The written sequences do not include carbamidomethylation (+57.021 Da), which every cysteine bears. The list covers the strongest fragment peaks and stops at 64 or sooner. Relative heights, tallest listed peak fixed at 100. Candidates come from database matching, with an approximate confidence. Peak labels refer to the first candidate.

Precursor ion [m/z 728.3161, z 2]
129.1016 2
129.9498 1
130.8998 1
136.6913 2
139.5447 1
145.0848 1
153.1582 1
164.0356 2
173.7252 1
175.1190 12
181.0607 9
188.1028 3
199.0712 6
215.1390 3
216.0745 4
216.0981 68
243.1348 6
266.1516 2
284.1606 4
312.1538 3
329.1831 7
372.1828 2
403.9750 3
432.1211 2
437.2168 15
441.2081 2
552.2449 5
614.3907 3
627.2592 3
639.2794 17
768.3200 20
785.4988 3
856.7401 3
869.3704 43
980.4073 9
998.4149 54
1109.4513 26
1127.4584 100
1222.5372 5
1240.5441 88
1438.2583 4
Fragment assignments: 175.1190 y1 +R, 437.2168 y3 +FD, 552.2449 y4 +D, 639.2794 y5 +S, 768.3200 y6 +E, 869.3704 y7 +T, 998.4149 y8 +E, 1127.4584 y9 +E, 1240.5441 y10 +I, 216.0981 b2 +SQ, 329.1831 b3 +I, 980.4073 y8-H2O, 1109.4513 y9-H2O, 1222.5372 y10-H2O, 199.0712 b2-NH3, 312.1538 b3-NH3, 188.1028 a2, 215.1390 IE-CO internal, 243.1348 IE internal
Interpretation: SQIEETESDFDR (confident, 99%)
Chemical formula: C59H90N16O27 | Intensity explained: 89% | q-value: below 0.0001 | Order taken from the database: S1-Q2, F10-D11

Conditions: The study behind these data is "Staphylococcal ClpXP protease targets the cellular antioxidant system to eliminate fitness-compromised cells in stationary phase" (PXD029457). The sample was prepared from Staphylococcus aureus. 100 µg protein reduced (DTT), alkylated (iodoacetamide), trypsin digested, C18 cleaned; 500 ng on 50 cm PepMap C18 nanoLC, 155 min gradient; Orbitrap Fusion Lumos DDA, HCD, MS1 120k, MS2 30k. Digestion protease: trypsin. Instrument: Orbitrap Fusion Lumos.